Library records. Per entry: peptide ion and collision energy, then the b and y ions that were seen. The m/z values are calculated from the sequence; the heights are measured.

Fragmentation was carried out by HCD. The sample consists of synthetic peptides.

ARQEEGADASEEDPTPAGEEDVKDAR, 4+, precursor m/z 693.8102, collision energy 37
m/z 593.789, intensity 100, ion y11^2
m/z 246.156, intensity 72, ion y2
m/z 857.375, intensity 67, ion b8
m/z 1186.570, intensity 40, ion y11
m/z 1018.480, intensity 30, ion y9
m/z 928.412, intensity 22, ion b9
m/z 742.348, intensity 20, ion b7
m/z 614.289, intensity 18, ion b5
m/z 588.346, intensity 17, ion y5
m/z 692.839, intensity 17, ion y13^2
m/z 1089.517, intensity 16, ion y10
m/z 545.262, intensity 14, ion y10^2
m/z 671.311, intensity 14, ion b6
m/z 509.744, intensity 13, ion y9^2
m/z 832.416, intensity 13, ion y7
m/z 644.312, intensity 11, ion y12^2
m/z 703.373, intensity 11, ion y6
m/z 429.191, intensity 10, ion b8^2
m/z 1015.444, intensity 10, ion b10
m/z 485.247, intensity 9, ion b4
m/z 1144.487, intensity 9, ion b11
m/z 489.278, intensity 8, ion y4
m/z 361.183, intensity 7, ion y3
m/z 175.119, intensity 6, ion y1
m/z 396.195, intensity 6, ion y11^3
m/z 961.458, intensity 6, ion y8
m/z 1388.556, intensity 6, ion b13
m/z 181.095, intensity 5, ion y3^2
m/z 228.146, intensity 4, ion b2
m/z 294.677, intensity 4, ion y5^2
m/z 356.204, intensity 3, ion b3
m/z 371.678, intensity 3, ion b7^2
m/z 508.226, intensity 3, ion b10^2
m/z 750.352, intensity 3, ion y14^2
m/z 1384.670, intensity 3, ion y13
m/z 336.159, intensity 2, ion b6^2
m/z 416.712, intensity 2, ion y7^2
m/z 464.710, intensity 2, ion b9^2
m/z 481.233, intensity 2, ion y8^2
m/z 1273.529, intensity 2, ion b12
m/z 1287.618, intensity 2, ion y12
m/z 340.165, intensity 1, ion y9^3
m/z 352.190, intensity 1, ion y6^2
m/z 814.874, intensity 1, ion y15^2

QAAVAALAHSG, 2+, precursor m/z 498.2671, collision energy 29
m/z 626.326, intensity 100, ion y7
m/z 555.289, intensity 44, ion y6
m/z 300.130, intensity 36, ion y3
m/z 796.431, intensity 35, ion y9
m/z 200.103, intensity 31, ion b2
m/z 271.140, intensity 25, ion b3
m/z 725.394, intensity 24, ion y8
m/z 484.251, intensity 22, ion y5
m/z 371.167, intensity 19, ion y4
m/z 370.208, intensity 8, ion b4
m/z 363.201, intensity 6, ion y8^2
m/z 867.468, intensity 5, ion y10
m/z 625.367, intensity 3, ion b7
m/z 163.071, intensity 2, ion y2
m/z 313.666, intensity 2, ion y7^2

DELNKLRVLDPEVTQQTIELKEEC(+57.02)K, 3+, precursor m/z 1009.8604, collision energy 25
m/z 916.459, intensity 100, ion y15^2
m/z 1196.663, intensity 60, ion b10
m/z 598.835, intensity 50, ion b10^2
m/z 761.417, intensity 30, ion b13^2
m/z 307.143, intensity 20, ion y2
m/z 693.324, intensity 20, ion y5
m/z 803.411, intensity 20, ion y13^2
m/z 806.408, intensity 20, ion y6
m/z 875.970, intensity 20, ion b15^2
m/z 935.450, intensity 20, ion y7
m/z 940.000, intensity 20, ion b16^2
m/z 1048.534, intensity 20, ion y8
m/z 1149.582, intensity 20, ion y9
m/z 1168.129, intensity 20, ion b20^2
m/z 147.113, intensity 10, ion y1
m/z 565.229, intensity 10, ion y4
m/z 711.883, intensity 10, ion b12^2
m/z 753.877, intensity 10, ion y12^2
m/z 990.523, intensity 10, ion b17^2
m/z 1081.636, intensity 10, ion b9

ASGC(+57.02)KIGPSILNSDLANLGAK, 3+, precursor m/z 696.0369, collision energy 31
m/z 1002.521, intensity 100, ion y10
m/z 971.498, intensity 69, ion b10
m/z 888.479, intensity 67, ion y9
m/z 573.336, intensity 50, ion y6
m/z 801.446, intensity 43, ion y8
m/z 858.414, intensity 42, ion b9
m/z 686.420, intensity 40, ion y7
m/z 617.308, intensity 26, ion b6
m/z 502.298, intensity 24, ion y5
m/z 1115.605, intensity 22, ion y11
m/z 275.171, intensity 21, ion y3
m/z 159.076, intensity 19, ion b2
m/z 388.255, intensity 15, ion y4
m/z 674.329, intensity 14, ion b7
m/z 429.711, intensity 13, ion b9^2
m/z 1084.582, intensity 12, ion b11
m/z 486.253, intensity 11, ion b10^2
m/z 376.129, intensity 10, ion b4
m/z 504.223, intensity 10, ion b5
m/z 964.517, intensity 8, ion y19^2
m/z 147.113, intensity 7, ion y1
m/z 542.795, intensity 5, ion b11^2
m/z 599.816, intensity 5, ion b12^2
m/z 643.332, intensity 5, ion b13^2
m/z 218.150, intensity 4, ion y2
m/z 558.306, intensity 3, ion y11^2
m/z 855.991, intensity 3, ion y17^2
m/z 386.195, intensity 2, ion b8^2
m/z 501.764, intensity 2, ion y10^2
m/z 700.846, intensity 2, ion b14^2
m/z 706.891, intensity 2, ion y14^2
m/z 735.402, intensity 2, ion y15^2
m/z 757.388, intensity 2, ion b15^2
m/z 936.006, intensity 2, ion y18^2
m/z 1008.033, intensity 2, ion y20^2
m/z 1198.625, intensity 2, ion b12
m/z 771.382, intensity 1, ion b8
m/z 1228.690, intensity 1, ion y12
m/z 1315.722, intensity 1, ion y13
m/z 1469.796, intensity 1, ion y15

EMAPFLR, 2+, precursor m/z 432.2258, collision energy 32
m/z 532.324, intensity 100, ion y4
m/z 266.666, intensity 60, ion y4^2
m/z 603.361, intensity 47, ion y5
m/z 435.271, intensity 37, ion y3
m/z 175.119, intensity 20, ion y1
m/z 288.203, intensity 14, ion y2
m/z 261.090, intensity 9, ion b2
m/z 734.402, intensity 4, ion y6
m/z 302.184, intensity 2, ion y5^2

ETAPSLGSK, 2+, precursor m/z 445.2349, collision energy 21
m/z 294.671, intensity 100, ion y6^2
m/z 588.335, intensity 66, ion y6
m/z 330.190, intensity 21, ion y7^2
m/z 659.372, intensity 20, ion y7
m/z 291.166, intensity 17, ion y3
m/z 491.282, intensity 14, ion y5
m/z 231.098, intensity 6, ion b2
m/z 404.250, intensity 5, ion y4
m/z 234.145, intensity 2, ion y2
m/z 302.135, intensity 2, ion b3
m/z 760.420, intensity 2, ion y8
m/z 380.714, intensity 1, ion y8^2

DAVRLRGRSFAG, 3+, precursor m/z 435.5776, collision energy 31
m/z 187.071, intensity 100, ion b2
m/z 432.246, intensity 83, ion y8^2
m/z 147.076, intensity 67, ion y2
m/z 594.299, intensity 50, ion y6
m/z 356.217, intensity 33, ion b6^2
m/z 559.831, intensity 33, ion y10^2
m/z 375.704, intensity 17, ion y7^2
m/z 442.241, intensity 17, ion b4

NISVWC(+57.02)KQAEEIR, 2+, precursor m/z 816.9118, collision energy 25
m/z 703.348, intensity 100, ion y11^2
m/z 228.134, intensity 67, ion b2
m/z 1219.589, intensity 67, ion y9
m/z 175.119, intensity 33, ion y1
m/z 1033.510, intensity 33, ion y8

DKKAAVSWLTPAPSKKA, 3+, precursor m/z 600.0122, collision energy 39
m/z 530.330, intensity 100, ion y5
m/z 698.420, intensity 76, ion y7
m/z 799.467, intensity 26, ion y8
m/z 218.150, intensity 25, ion y2
m/z 601.367, intensity 22, ion y6
m/z 349.713, intensity 19, ion y7^2
m/z 346.245, intensity 17, ion y3
m/z 613.367, intensity 17, ion b6
m/z 700.399, intensity 17, ion b7
m/z 886.478, intensity 17, ion b8
m/z 244.129, intensity 12, ion b2
m/z 514.298, intensity 12, ion b5
m/z 265.668, intensity 10, ion y5^2
m/z 443.261, intensity 9, ion b4
m/z 433.277, intensity 8, ion y4
m/z 599.335, intensity 8, ion b11^2
m/z 372.224, intensity 7, ion b3
m/z 400.237, intensity 7, ion y8^2
m/z 443.743, intensity 5, ion b8^2
m/z 912.551, intensity 5, ion y9
m/z 301.187, intensity 4, ion y6^2
m/z 217.142, intensity 3, ion y4^2
m/z 683.380, intensity 3, ion b13^2
m/z 999.562, intensity 3, ion b9